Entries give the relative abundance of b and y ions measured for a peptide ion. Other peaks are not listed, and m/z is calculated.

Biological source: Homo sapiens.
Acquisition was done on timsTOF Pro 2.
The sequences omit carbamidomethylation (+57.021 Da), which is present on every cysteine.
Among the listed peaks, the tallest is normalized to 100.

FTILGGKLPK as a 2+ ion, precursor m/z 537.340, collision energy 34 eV
244.17	44	y2
357.25	27	y3
362.21	49	b3
599.39	89	y6
712.47	100	y7
717.43	35	b7
825.56	15	y8
830.51	31	b8
926.60	44	y9

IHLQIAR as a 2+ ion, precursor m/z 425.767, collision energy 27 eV
251.15	20	b2
359.24	15	y3
364.23	11	b3
487.30	100	y4
492.29	24	b4
600.38	76	y5
605.38	22	b5
737.44	12	y6

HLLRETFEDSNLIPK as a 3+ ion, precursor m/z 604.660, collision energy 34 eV
571.29	78	b9^2
614.80	70	b10^2
671.82	81	b11^2
728.36	100	b12^2
750.43	35	b6
897.49	27	b7
915.48	53	y8
1026.54	56	b8
1141.56	73	b9
1342.64	79	b11